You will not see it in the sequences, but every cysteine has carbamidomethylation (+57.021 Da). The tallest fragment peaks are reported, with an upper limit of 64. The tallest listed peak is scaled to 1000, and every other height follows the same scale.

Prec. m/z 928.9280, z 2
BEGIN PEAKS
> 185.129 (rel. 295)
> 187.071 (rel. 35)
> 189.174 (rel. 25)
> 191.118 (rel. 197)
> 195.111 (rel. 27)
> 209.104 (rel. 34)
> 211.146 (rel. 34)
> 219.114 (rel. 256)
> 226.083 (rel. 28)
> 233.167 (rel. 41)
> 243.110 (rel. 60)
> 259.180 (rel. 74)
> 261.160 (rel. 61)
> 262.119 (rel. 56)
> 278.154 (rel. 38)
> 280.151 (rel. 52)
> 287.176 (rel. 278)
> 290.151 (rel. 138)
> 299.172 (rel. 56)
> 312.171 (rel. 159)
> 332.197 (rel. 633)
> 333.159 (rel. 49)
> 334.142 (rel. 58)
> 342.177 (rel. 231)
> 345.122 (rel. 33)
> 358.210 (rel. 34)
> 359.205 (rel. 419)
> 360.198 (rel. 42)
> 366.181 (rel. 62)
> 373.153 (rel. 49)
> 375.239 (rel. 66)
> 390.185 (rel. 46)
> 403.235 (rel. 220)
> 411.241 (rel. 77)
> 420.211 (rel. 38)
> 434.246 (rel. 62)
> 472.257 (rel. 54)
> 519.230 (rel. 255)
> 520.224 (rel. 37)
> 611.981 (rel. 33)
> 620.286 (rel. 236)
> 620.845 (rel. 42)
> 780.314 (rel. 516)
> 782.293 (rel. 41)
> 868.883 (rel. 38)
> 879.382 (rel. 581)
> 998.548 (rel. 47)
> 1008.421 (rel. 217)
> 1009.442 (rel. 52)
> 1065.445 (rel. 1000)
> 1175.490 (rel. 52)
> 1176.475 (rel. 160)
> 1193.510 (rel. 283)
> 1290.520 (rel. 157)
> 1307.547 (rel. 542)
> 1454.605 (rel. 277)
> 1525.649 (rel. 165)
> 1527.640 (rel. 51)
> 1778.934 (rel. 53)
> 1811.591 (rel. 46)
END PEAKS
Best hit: ALFAFNQGEVCTCPSR, firm
Mods: only the fixed ones; Explained intensity: 80%; Backbone bonds with an ion: 12 of 15; Observed mass: 1855.841 Da
Interpreted peaks: 359.205 (y3), 519.230 (y4), 620.286 (y5), 780.314 (y6), 879.382 (y7), 1008.421 (y8), 1065.445 (y9), 1193.510 (y10), 1307.547 (y11), 1454.605 (y12), 1525.649 (y13), 185.129 (b2), 332.197 (b3), 403.235 (b4), 342.177 (y3-NH3), 1175.490 (y10-H2O), 1176.475 (y10-NH3), 1290.520 (y11-NH3), 375.239 (a4), 187.071 (internal GE), 191.118 (internal FA-CO), 219.114 (internal FA), 233.167 (internal LF-CO), 243.110 (internal NQ), 261.160 (internal LF), 262.119 (internal FN), 333.159 (internal AFN), 345.122 (internal CPS), 366.181 (internal FAF)

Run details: Sample conditions: organism: Escherichia coli prey with Bdellovibrio bacteriovorus predator; strain: B. bacteriovorus HD100 Δbd0875 on E. coli S17-1; material: empty bdelloplasts enriched by Percoll gradient; genotype: predator deletion of bd0875 (MIDAS adhesin). The sample was digested using trypsin. Acquisition details: instrument Q Exactive, fragmentation HCD.